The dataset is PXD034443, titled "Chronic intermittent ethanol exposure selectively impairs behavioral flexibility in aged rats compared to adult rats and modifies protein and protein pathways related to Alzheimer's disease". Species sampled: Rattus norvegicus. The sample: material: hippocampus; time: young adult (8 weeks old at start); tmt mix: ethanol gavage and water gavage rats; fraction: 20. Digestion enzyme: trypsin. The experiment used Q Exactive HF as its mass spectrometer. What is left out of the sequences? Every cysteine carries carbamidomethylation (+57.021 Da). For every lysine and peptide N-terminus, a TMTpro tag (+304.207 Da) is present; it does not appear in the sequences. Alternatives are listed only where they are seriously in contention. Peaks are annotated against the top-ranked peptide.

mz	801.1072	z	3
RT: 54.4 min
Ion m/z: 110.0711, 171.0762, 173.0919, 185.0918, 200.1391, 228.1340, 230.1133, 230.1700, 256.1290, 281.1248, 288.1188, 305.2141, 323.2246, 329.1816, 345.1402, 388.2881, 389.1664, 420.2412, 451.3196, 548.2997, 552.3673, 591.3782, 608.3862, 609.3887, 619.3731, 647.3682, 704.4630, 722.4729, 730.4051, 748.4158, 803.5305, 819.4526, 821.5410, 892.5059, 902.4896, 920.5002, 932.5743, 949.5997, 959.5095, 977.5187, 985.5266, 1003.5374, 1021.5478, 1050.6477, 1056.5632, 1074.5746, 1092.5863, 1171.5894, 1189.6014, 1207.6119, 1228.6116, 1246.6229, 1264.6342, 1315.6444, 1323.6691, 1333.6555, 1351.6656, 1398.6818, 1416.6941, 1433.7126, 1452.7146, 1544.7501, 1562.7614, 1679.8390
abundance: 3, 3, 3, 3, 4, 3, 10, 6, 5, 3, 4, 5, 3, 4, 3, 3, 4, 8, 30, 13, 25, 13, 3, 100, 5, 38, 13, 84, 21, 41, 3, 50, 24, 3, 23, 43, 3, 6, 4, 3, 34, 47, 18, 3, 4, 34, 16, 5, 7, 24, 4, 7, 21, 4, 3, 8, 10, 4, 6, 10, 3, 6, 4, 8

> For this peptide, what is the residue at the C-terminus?
Lysine, symbol K.

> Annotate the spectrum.
451.3196 [y1 +K]; 552.3673 [y2 +T]; 609.3887 [y3 +G]; 722.4729 [y4 +I]; 821.5410 [y5 +V]; 949.5997 [y6 +Q]; 1050.6477 [y7 +T]; 420.2412 [b1 +N[Deamidated]]; 548.2997 [b2 +Q]; 647.3682 [b3 +V]; 748.4158 [b4 +T]; 819.4526 [b5 +A]; 920.5002 [b6 +T]; 1021.5478 [b7 +T]; 1092.5863 [b8 +A]; 1207.6119 [b9 +D]; 1264.6342 [b10 +G]; 1351.6656 [b11 +S]; 1452.7146 [b12 +T]; 1679.8390 [b14 +QV]; 591.3782 [y3-H2O]; 704.4630 [y4-H2O]; 803.5305 [y5-H2O]; 932.5743 [y6-NH3]; 730.4051 [b4-H2O]; 902.4896 [b6-H2O]; 1003.5374 [b7-H2O]; 1074.5746 [b8-H2O]; 1189.6014 [b9-H2O]; 1246.6229 [b10-H2O]; 1333.6555 [b11-H2O]; 1562.7614 [b13-H2O]; 619.3731 [a3]; 892.5059 [a6]; 1323.6691 [a11]; 173.0919 [int TA]; 200.1391 [int QV-CO]; 228.1340 [int QV]; 230.1133 [int TQ]; 288.1188 [int TAD]; 329.1816 [int QVT]; 345.1402 [int TADG]; 389.1664 [int TTAD]; 305.2141 [whole tag]

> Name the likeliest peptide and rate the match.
{"N[Deamidated]QVTATTADGSTQVIGTK": "almost certain, 99%"}

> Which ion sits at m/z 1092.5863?
You are looking at b8 at m/z 1092.5863, which corresponds to the first 8 residues (NQVTATTA), charge 1+.